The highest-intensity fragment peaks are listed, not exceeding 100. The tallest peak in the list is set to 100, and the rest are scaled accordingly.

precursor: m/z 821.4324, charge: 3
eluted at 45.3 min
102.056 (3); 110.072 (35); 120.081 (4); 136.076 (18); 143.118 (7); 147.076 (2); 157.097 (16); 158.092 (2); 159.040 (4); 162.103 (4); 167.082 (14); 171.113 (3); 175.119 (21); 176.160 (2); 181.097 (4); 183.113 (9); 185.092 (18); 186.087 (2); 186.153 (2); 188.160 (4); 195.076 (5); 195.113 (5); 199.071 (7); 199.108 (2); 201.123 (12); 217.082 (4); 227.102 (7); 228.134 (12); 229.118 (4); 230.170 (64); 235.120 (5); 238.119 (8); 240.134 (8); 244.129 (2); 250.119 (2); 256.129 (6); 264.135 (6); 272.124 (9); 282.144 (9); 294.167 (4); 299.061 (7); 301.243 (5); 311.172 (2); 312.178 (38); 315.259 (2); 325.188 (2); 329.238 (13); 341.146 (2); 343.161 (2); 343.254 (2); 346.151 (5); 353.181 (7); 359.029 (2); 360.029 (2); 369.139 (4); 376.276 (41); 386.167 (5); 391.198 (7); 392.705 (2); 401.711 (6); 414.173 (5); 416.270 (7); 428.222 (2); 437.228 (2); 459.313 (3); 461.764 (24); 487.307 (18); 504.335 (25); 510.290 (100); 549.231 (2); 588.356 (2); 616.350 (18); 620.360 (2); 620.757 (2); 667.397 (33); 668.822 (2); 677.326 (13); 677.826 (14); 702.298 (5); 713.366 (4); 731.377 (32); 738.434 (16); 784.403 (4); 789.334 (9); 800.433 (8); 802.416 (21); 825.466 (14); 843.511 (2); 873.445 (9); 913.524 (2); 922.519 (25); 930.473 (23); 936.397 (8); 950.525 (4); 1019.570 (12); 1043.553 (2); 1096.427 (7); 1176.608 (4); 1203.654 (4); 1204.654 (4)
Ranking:
#1 (tmt)-VSAEN(deam)AAGLSEPSPPSAYQK(tmt), probability 99%
Formula: C102[13C]8H174N24[15N]2O37
Calculated monoisotopic mass: 2461.2742 Da
Intensity explained: 67%
Backbone bonds with an ion: 17 of 19
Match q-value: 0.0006
Protein match: Titin (Ttn, A2ASS6)
Position in protein: 24600-24619
Taxon: Mus musculus
Observed mass: 2461.275 Da
Explained peaks:
510.290  y7^2
230.170  tag ion
376.276  y1
667.397  y3
731.377  b5
504.335  y2
922.519  y6
461.764  y6^2
930.473  b8
802.416  b6
616.350  b4
185.092  int(PS)
136.076  Y immonium
487.307  b3
738.434  y4
157.097  int(PS-28)
167.082  int(PS-18)
825.466  y5
329.238  b1
201.123  int(LS)
1019.570  y7
282.144  int(PSP)
183.113  int(LS-18)
873.445  b7
238.119  int(PSA-18)
199.071  int(SE-18)
353.181  int(PPSA)
143.118  int(GL-28)
416.270  b2
227.102  int(EP)
256.129  int(PSA)
264.135  int(PSP-18)
195.113  int(PP)
301.243  a1
1204.654  y9 iso1
713.366  b5-18
217.082  int(SE)
1203.654  y9
784.403  b6-18
102.056  E immonium
171.113  int(GL)
459.313  a3
1043.553  b9
199.108  int(EP-28)
588.356  a4

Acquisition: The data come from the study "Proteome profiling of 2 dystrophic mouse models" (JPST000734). Sampled organism(s): Mus musculus. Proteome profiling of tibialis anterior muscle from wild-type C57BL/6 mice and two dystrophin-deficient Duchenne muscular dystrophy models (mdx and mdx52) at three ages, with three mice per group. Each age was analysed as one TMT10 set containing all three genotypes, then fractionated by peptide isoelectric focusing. Experimental condition: strain: C57BL/6 background; material: tibialis anterior muscle; health: mixed: healthy and Duchenne muscular dystrophy models; time: 16 weeks of age; multiplexed genotypes: wild type, mdx, mdx52 (3 mice each); fraction: IEF fraction 17. Digest: trypsin. Measured on Q Exactive (HCD).